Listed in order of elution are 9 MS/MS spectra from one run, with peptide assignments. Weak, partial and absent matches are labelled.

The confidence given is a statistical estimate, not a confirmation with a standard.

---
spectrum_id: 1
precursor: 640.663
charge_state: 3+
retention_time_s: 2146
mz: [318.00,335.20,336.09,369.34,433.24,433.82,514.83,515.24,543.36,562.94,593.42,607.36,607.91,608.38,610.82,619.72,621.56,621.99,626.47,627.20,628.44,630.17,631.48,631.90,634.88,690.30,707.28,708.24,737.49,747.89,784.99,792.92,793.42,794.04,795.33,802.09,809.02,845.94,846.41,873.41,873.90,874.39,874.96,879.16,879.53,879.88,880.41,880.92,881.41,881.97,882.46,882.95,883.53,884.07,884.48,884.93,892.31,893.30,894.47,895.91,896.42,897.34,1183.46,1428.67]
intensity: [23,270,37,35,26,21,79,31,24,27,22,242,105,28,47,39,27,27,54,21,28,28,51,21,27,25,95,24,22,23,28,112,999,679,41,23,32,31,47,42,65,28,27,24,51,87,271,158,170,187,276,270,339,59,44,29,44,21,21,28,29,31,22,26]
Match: (tmtpro)-K(tmtpro)QYGQPC(cam)DC(cam)R (confidence 0.99)
Mods: a TMTpro tag on the N-terminus, a TMTpro tag on K1, carbamidomethylation on C7 and carbamidomethylation on C9; Cleavages seen: 6 of 9; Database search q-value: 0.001
Ions assigned: 793.42 (b8++) | 335.20 (y2+) | 607.36 (b5++) | 707.28 (y5+) | 892.31 (y7+) | 873.41 (b9++) | 369.34 (b1++) | 708.24 (y5+ 13C) | 543.36 (b4++) | 737.49 (b1+) | 1183.46 (y9+) | 893.30 (y7+ 13C)

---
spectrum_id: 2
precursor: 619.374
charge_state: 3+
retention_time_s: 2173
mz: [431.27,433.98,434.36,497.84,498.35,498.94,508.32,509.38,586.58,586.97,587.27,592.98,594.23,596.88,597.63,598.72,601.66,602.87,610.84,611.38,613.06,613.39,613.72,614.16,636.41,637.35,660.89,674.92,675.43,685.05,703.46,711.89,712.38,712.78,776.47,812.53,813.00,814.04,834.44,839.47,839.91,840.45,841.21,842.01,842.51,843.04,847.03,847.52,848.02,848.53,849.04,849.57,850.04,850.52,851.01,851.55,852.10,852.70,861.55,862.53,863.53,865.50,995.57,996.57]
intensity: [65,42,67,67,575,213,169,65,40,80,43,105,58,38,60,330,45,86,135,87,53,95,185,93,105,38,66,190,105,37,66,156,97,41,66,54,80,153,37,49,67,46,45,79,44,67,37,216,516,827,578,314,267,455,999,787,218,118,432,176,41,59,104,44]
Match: (tmtpro)-EK(tmtpro)EPQQGK(tmtpro) (confidence 0.98)
Mods: a TMTpro tag on the N-terminus, a TMTpro tag on K2 and a TMTpro tag on K8; Cleavages seen: 4 of 7; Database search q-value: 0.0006; Source protein: CKLF like MARVEL transmembrane domain containing 2 (CMTM2, F6RFF0)
Ions assigned: 848.53 (b2-H2O+) | 498.35 (b3++) | 861.55 (y5+) | 674.92 (b6++) | 613.72 (prec-H2O+++) | 862.53 (y5+ 13C) | 508.32 (y2+) | 711.89 (y7++) | 610.84 (b5++) | 636.41 (y3+) | 995.57 (b3+) | 509.38 (y2+ 13C) | 431.27 (y5++) | 996.57 (b3+ 13C) | 637.35 (y3+ 13C)

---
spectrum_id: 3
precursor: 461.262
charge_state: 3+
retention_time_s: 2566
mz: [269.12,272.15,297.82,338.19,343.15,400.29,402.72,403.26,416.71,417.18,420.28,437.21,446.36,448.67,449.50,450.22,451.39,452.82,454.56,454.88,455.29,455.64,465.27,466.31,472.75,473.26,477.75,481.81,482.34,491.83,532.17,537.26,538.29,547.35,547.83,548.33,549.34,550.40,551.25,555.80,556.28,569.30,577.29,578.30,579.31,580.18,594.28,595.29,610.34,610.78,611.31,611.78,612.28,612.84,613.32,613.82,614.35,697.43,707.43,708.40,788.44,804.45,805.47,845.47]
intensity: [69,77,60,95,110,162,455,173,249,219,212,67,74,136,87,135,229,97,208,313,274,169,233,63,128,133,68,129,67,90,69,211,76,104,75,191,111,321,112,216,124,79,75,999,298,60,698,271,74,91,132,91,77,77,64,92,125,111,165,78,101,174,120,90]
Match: (tmtpro)-ESPGIGPAPPR (confidence 0.25) / none of these (confidence 0.75)
Ions assigned: 594.28 (y6+) | 595.29 (y6+ 13C) | 555.80 (b9++) | 537.26 (y5+) | 707.43 (y7+) | 788.44 (b5+) | 845.47 (b6+) | 708.40 (y7+ 13C) | 272.15 (y2+) | 538.29 (y5+ 13C) | 577.29 (y6-NH3+) | 269.12 (y5++) | 297.82 (y6++)

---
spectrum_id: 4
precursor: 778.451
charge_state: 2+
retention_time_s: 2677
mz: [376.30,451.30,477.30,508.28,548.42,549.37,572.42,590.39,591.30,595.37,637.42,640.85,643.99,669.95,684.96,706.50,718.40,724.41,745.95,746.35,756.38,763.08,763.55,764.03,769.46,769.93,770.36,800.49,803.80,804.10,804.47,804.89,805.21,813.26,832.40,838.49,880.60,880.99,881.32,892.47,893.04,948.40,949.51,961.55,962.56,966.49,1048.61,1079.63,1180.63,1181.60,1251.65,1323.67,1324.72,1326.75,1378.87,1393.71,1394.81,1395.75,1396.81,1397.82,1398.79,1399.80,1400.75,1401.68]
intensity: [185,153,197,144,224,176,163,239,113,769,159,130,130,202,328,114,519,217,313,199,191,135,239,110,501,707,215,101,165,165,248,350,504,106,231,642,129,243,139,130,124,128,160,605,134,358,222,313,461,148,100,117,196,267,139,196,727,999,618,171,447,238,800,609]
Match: unknown

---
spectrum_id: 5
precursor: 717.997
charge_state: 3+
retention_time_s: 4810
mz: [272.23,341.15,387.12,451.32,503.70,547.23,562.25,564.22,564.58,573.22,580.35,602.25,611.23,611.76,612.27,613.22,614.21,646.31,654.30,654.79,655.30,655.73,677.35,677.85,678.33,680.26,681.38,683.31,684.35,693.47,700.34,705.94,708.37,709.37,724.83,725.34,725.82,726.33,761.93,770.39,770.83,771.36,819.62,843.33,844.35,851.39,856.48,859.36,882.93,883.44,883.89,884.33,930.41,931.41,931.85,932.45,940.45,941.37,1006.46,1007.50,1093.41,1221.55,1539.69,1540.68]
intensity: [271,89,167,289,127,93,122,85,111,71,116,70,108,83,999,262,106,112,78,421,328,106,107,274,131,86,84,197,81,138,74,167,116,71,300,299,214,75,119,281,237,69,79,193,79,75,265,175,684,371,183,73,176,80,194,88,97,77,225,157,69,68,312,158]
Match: unidentified

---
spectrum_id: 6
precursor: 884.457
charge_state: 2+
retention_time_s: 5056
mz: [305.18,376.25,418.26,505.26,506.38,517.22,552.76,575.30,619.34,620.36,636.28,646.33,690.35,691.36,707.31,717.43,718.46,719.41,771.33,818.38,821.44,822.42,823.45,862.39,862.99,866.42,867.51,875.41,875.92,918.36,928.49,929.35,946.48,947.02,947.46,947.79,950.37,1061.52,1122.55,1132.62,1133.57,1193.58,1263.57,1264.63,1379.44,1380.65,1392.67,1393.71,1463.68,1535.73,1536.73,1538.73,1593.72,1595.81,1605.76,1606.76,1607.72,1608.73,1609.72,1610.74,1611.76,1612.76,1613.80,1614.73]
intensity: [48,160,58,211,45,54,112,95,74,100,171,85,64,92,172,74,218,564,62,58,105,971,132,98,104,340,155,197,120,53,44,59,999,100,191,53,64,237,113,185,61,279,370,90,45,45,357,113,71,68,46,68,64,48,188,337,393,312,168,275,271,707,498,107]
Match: (tmtpro)-AEMADQTAAWLTR (confidence 0.99)
Mods: a TMTpro tag on the N-terminus; Cleavages seen: 10 of 12; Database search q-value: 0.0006
Ions assigned: 946.48 (y8+) | 822.42 (b5+) | 1263.57 (y11+) | 1392.67 (y12+) | 1193.58 (b9+) | 1061.52 (y9+) | 505.26 (b2+) | 875.41 (prec-H2O++) | 1132.62 (y10+) | 707.31 (b4+) | 636.28 (b3+) | 376.25 (b1+) | 823.45 (b5+ 13C) | 1122.55 (b8+) | 1393.71 (y12+ 13C) | 575.30 (y4+) | 1264.63 (y11+ 13C) | 646.33 (y5+) | 619.34 (b3-NH3+) | 717.43 (y6+) | 1593.72 (b12+) | 950.37 (b6+) | 690.35 (b4-NH3+) | 1133.57 (y10+ 13C) | 818.38 (y7+) | 506.38 (b2+ 13C) | 928.49 (y8-H2O+)

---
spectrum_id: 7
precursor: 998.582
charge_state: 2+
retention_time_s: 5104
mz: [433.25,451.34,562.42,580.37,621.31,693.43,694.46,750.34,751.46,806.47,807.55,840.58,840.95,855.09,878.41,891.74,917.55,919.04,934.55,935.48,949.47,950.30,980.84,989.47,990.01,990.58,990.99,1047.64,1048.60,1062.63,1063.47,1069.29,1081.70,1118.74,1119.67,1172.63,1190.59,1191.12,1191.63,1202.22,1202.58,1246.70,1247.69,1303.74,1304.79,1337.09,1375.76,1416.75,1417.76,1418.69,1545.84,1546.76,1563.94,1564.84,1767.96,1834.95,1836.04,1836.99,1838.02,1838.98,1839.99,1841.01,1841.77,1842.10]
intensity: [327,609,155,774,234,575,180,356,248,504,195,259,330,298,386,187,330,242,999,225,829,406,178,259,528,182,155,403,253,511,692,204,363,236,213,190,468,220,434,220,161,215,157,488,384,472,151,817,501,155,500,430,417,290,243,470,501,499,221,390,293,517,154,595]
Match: (tmtpro)-QSTEQAIQLLEK(tmtpro) (confidence 0.99)
Mods: a TMTpro tag on the N-terminus and a TMTpro tag on K12; Cleavages seen: 10 of 11; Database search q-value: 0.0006
Ions assigned: 934.55 (y5+) | 949.47 (b6+) | 1416.75 (b10+) | 580.37 (y2+) | 451.34 (y1+) | 693.43 (y3+) | 1062.63 (b7+) | 806.47 (y4+) | 1417.76 (b10+ 13C) | 1545.84 (b11+) | 1303.74 (b9+) | 1190.59 (b8+) | 1546.76 (b11+ 13C) | 1563.94 (y11+) | 950.30 (b6+ 13C) | 1047.64 (y6+) | 878.41 (b5+) | 1304.79 (b9+ 13C) | 750.34 (b4+) | 917.55 (y5-NH3+) | 433.25 (b1+) | 1564.84 (y11+ 13C) | 989.47 (prec-H2O++) | 1048.60 (y6+ 13C) | 1118.74 (y7+) | 621.31 (b3+) | 935.48 (y5+ 13C) | 1246.70 (y8+) | 807.55 (y4+ 13C) | 1172.63 (b8-H2O+) | 694.46 (y3+ 13C) | 1247.69 (y8+ 13C) | 562.42 (y2-H2O+) | 1375.76 (y9+)

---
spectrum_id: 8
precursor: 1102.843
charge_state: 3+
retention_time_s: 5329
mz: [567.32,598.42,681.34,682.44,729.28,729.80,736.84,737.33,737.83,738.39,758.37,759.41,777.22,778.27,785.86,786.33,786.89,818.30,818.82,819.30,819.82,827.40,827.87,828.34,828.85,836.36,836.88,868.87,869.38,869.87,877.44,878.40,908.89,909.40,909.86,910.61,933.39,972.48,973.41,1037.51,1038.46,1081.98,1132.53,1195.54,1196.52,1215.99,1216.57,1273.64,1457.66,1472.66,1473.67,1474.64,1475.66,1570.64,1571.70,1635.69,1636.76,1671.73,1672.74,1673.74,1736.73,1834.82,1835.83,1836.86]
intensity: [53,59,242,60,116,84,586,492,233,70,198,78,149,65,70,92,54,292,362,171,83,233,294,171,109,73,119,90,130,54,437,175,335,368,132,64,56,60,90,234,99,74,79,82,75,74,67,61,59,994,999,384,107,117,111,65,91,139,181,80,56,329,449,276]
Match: (tmtpro)-DFNPVC(cam)GTDM(ox)ITYPNEC(cam)TLC(cam)M(ox)K(tmtpro) (confidence 0.99)
Mods: a TMTpro tag on the N-terminus, carbamidomethylation on C6, oxidation on M10, carbamidomethylation on C17, carbamidomethylation on C20, oxidation on M21 and a TMTpro tag on K22; Cleavages seen: 13 of 21; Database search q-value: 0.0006
Ions assigned: 1473.67 (y9+ 13C) | 1472.66 (y9+) | 736.84 (y9++) | 1835.83 (b13+ 13C) | 877.44 (b5+) | 818.82 (y10++) | 908.89 (b13-H2O++) | 1834.82 (b13+) | 681.34 (b3+) | 1037.51 (b6+) | 827.40 (b12-H2O++) | 758.37 (y3+) | 878.40 (b5+ 13C) | 1671.73 (b12+) | 869.38 (y11++) | 836.88 (b12++) | 1570.64 (b11+) | 729.28 (b10++) | 1571.70 (b11+ 13C) | 1038.46 (b6+ 13C) | 786.33 (b11++) | 1195.54 (b8+) | 1132.53 (y6+) | 759.41 (y3+ 13C) | 1196.52 (b8+ 13C) | 1215.99 (y17++) | 1635.69 (y10+) | 972.48 (y5+) | 682.44 (b3+ 13C) | 598.42 (y2+) | 1457.66 (b10+) | 1736.73 (y11+) | 567.32 (b2+)

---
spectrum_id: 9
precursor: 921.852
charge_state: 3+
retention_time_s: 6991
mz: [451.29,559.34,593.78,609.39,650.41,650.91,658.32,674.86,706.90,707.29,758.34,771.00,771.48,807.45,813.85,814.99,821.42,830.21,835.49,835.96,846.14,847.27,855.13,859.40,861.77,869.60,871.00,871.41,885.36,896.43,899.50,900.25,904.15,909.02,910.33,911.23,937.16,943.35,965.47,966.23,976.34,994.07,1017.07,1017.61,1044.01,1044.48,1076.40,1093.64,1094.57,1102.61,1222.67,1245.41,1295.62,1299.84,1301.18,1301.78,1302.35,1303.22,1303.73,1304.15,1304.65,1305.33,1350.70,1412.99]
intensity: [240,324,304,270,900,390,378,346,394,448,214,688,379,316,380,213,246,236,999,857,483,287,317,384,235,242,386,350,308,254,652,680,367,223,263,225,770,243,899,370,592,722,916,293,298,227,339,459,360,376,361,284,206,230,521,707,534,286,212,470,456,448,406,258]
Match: no confident match

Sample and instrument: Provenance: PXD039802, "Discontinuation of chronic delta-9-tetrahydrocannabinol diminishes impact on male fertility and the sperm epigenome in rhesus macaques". The sample analysed here came from Macaca mulatta. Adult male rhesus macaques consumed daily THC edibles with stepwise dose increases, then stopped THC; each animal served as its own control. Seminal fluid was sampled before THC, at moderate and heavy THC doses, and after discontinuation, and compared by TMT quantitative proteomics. Sample details: run type: fraction series; material: seminal fluid; mixed conditions: pre-THC, moderate THC, heavy THC and post-discontinuation samples plus pooled reference. Proteins were proteolysed with trypsin. Instrument | Orbitrap Fusion. Low-resolution MS/MS; allow 0.5 m/z on fragment masses.